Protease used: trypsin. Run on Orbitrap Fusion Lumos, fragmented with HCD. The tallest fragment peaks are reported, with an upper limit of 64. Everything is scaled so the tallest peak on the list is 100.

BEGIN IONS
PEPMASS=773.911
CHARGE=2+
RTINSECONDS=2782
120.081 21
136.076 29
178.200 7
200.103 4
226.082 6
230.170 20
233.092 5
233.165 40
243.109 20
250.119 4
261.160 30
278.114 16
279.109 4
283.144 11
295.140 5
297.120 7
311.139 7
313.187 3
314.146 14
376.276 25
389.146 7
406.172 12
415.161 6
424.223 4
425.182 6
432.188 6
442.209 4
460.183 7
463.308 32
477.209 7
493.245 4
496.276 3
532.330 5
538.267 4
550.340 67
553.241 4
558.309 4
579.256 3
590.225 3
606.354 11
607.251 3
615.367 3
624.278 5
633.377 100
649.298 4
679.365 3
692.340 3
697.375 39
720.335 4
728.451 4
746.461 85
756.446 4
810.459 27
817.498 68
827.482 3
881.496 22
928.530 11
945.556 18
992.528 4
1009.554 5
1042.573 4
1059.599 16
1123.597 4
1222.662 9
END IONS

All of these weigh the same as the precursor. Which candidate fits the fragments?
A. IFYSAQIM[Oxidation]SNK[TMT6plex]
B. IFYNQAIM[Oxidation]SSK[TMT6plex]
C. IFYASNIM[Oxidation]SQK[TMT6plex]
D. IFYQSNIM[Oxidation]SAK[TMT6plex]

B fits best.

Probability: 99%
Assignments: imm(F) (120.081), imm(Y) (136.076), internal QA (200.103), cleaved tag (230.170), a2+ (233.165), internal NQ (243.109), internal YN-CO (250.119), b2+ (261.160), internal YN (278.114), internal FY-CO (283.144), internal FY (311.139), internal QAI (313.187), internal NQA (314.146), y1+ (376.276), internal YNQ (406.172), b3+ (424.223), internal FYN (425.182), y2+ (463.308), internal YNQA (477.209), y7-H2O++ (496.276), y3-H2O+ (532.330), b4+ (538.267), y3+ (550.340), internal FYNQ (553.241), y4-CH4SO+ (633.377), b5-NH3+ (649.298), y4-H2O+ (679.365), y4+ (697.375), b6-NH3+ (720.335), y5-CH4SO+ (746.461), y5+ (810.459), y6-CH4SO+ (817.498), y6+ (881.496), y7-CH4SO+ (945.556), y7-NH3+ (992.528), y7+ (1009.554), y8-CH4SO+ (1059.599), y8+ (1123.597), y9-CH4SO+ (1222.662)